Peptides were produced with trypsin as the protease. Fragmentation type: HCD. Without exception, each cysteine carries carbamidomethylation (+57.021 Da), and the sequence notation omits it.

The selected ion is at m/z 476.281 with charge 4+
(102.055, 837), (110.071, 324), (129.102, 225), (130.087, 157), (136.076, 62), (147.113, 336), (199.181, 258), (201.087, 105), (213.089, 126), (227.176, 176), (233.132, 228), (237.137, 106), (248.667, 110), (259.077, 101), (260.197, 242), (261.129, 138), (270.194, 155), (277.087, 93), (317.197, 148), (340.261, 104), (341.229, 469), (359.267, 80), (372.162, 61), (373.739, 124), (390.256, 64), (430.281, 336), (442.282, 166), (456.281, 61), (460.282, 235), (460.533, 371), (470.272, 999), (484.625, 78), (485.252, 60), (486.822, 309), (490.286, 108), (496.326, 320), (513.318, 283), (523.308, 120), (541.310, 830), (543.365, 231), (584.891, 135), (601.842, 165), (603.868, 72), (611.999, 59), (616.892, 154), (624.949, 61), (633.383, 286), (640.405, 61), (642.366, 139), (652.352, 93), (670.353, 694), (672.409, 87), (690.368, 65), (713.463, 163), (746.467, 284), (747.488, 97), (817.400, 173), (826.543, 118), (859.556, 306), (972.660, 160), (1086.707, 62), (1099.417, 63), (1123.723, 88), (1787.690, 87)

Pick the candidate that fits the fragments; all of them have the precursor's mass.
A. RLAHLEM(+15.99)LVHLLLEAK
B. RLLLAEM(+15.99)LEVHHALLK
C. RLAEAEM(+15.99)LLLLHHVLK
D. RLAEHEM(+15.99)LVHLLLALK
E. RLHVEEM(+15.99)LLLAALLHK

C
Matches (b and y ions) = 4 for A, 3 for B, 20 for C, 5 for D and 2 for E.

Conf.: confident
Fragment annotation: 147.11 is y1, 260.20 is y2, 359.27 is y3, 496.33 is y4, 248.67 is y4(2+), 633.38 is y5, 317.20 is y5(2+), 746.47 is y6, 373.74 is y6(2+), 859.56 is y7, 430.28 is y7(2+), 486.82 is y8(2+), 543.37 is y9(2+), 616.89 is y10(2+), 270.19 is b2, 341.23 is b3, 470.27 is b4, 541.31 is b5, 670.35 is b6, 817.40 is b7, 129.10 is y1-H2O, 130.09 is y1-NH3, 523.31 is b5-H2O, 652.35 is b6-H2O, 442.28 is a4, 513.32 is a5, 460.28 is precursor-CH4SO(4+), 199.18 is int LL-CO, 201.09 is int AE, 227.18 is int LL, 233.13 is int M(+15.99)L-CO, 237.14 is int HV, 259.08 is int EM(+15.99)-H2O, 261.13 is int M(+15.99)L, 277.09 is int EM(+15.99), 340.26 is int LLL, 102.06 is immonium E, 110.07 is immonium H, 460.53 is precursor-CH4SO(4+) 13C